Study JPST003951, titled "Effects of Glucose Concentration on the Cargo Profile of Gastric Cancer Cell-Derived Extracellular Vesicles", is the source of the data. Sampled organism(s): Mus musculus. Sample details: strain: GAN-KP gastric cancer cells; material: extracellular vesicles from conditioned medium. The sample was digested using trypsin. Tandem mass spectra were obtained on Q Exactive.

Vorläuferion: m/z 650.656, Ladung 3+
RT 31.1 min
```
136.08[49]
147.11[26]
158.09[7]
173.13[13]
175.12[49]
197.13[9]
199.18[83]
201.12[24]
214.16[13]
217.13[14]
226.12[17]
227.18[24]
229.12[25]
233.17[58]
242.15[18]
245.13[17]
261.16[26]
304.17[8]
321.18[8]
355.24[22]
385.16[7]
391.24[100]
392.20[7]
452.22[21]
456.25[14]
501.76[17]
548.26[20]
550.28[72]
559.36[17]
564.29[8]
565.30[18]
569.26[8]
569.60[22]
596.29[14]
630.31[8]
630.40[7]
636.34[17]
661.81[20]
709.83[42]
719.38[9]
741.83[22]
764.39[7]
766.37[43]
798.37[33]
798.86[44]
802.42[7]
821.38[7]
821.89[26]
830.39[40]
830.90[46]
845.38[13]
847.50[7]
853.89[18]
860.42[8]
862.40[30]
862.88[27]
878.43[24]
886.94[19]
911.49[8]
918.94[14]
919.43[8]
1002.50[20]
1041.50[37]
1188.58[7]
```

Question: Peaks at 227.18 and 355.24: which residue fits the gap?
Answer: It works out to 128.06, which fits glutamine (Q) (residue mass 128.06).

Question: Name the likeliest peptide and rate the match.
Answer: ILQLC(cam)MGNHELYM(ox)RR
Certainty: very likely
Other contenders: ILQLC(cam)M(ox)GNHELYMRR [long shot]
The doubt is over which residue is modified.

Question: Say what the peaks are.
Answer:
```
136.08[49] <immonium Y>
147.11[26] <unknown>
158.09[7] <y1-NH3>
173.13[13] <unknown>
175.12[49] <y1>
197.13[9] <unknown>
199.18[83] <a2>
201.12[24] <unknown>
214.16[13] <unknown>
217.13[14] <unknown>
226.12[17] <unknown>
227.18[24] <b2>
229.12[25] <unknown>
233.17[58] <unknown>
242.15[18] <unknown>
245.13[17] <unknown>
261.16[26] <unknown>
304.17[8] <unknown>
321.18[8] <unknown>
355.24[22] <b3>
385.16[7] <unknown>
391.24[100] <unknown>
392.20[7] <unknown>
452.22[21] <unknown>
456.25[14] <unknown>
501.76[17] <y7-H2O^2>
548.26[20] <unknown>
550.28[72] <unknown>
559.36[17] <unknown>
564.29[8] <y9-CH4SO^2>
565.30[18] <unknown>
569.26[8] <unknown>
569.60[22] <unknown>
596.29[14] <y9^2>
630.31[8] <unknown>
630.40[7] <unknown>
636.34[17] <unknown>
661.81[20] <y10^2>
709.83[42] <y11-CH4SO^2>
719.38[9] <unknown>
741.83[22] <y11^2>
764.39[7] <unknown>
766.37[43] <y12-CH4SO^2>
798.37[33] <y12^2>
798.86[44] <y12^2 isotope>
802.42[7] <unknown>
821.38[7] <unknown>
821.89[26] <unknown>
830.39[40] <unknown>
830.90[46] <unknown>
845.38[13] <unknown>
847.50[7] <unknown>
853.89[18] <y13-NH3^2>
860.42[8] <unknown>
862.40[30] <y13^2>
862.88[27] <unknown>
878.43[24] <unknown>
886.94[19] <y14-CH4SO^2>
911.49[8] <unknown>
918.94[14] <y14^2>
919.43[8] <unknown>
1002.50[20] <y7-H2O>
1041.50[37] <unknown>
1188.58[7] <unknown>
```

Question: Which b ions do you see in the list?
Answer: b2 and b3.